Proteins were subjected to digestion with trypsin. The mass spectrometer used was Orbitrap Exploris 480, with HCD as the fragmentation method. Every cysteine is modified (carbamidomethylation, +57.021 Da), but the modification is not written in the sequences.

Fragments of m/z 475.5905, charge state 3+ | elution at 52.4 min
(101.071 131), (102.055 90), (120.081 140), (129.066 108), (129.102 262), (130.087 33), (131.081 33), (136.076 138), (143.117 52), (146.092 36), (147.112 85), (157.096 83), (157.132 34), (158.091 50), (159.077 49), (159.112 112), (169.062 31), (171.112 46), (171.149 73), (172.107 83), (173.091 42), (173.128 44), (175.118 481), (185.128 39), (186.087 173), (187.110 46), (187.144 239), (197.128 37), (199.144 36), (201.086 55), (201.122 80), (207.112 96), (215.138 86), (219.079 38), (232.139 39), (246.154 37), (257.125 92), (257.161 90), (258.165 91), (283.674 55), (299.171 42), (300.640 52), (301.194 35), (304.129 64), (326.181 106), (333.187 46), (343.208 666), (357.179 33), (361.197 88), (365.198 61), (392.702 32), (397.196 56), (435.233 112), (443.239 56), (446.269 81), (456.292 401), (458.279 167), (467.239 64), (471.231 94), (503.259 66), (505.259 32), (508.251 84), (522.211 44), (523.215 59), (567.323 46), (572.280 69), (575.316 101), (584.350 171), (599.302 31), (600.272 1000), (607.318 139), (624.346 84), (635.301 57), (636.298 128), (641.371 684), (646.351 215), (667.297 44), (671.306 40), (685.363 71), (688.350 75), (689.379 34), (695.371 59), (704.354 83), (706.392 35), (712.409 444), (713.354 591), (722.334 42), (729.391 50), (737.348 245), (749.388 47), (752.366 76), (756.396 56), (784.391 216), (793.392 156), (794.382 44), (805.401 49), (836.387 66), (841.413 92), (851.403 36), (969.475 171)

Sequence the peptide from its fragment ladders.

The precursor appears at m/z 475.5905 with charge 3+; its neutral mass is 1423.750 Da.

From the C-terminus, the y series, with water plus one proton (19.018) as its origin:
y1 175.118: +156.100 = R
y2 246.154: +71.036 = A
y3 343.208: +97.054 = P
y4 456.292: +113.084 = L/I
y5 584.350: +128.058 = Q
y6 641.371: +57.021 = G
y7 712.409: +71.038 = A
From the last y ion to the whole peptide (MH+): 712.35 = an open gap

b series, N-terminal residue first, counted from a proton (1.007):
b ion 471.231: +470.224 = an open gap
b ion 600.272: +129.041 = E
b ion 713.354: +113.082 = L/I
b ion 784.391: +71.037 = A
b ion 841.413: +57.022 = G
b ion 969.475: +128.062 = Q

Sequence with mass gaps: [470.224]ELAGQLPAR. L is written for L/I.

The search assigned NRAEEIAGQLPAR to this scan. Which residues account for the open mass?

470.224: NRAE, 470.224 by calculation
The whole peptide comes to 1423.753 Da, against 1423.750 measured.

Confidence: 98%
Ion assignments: {"imm(Q)": 101.071, "imm(E)": 102.055, "int AG": 129.066, "int IA-CO": 157.132, "y1-NH3": 158.091, "y3++": 172.107, "int AE-CO": 173.091, "y1": 175.118, "int IA": 185.128, "int GQ": 186.087, "int AE": 201.086, "y2": 246.154, "int AGQ": 257.125, "int GQL": 299.171, "b5++": 300.640, "y3-NH3": 326.181, "y3": 343.208, "b6++": 357.179, "b7++": 392.702, "y4": 456.292, "b4": 471.231, "y5-NH3": 567.323, "a5": 572.280, "y5": 584.350, "b5": 600.272, "y6-NH3": 624.346, "y6": 641.371, "a6": 685.363, "y7": 712.409, "b6": 713.354, "a7": 756.396, "b7": 784.391, "b8": 841.413, "b9": 969.475}
Probably co-isolated: GVM(+15.99)AELTGR/2 at m/z 475.24, with b2 157.096, y2 232.139, b3 304.129, y3 333.187, y4 446.269, y5 575.316, y6 646.351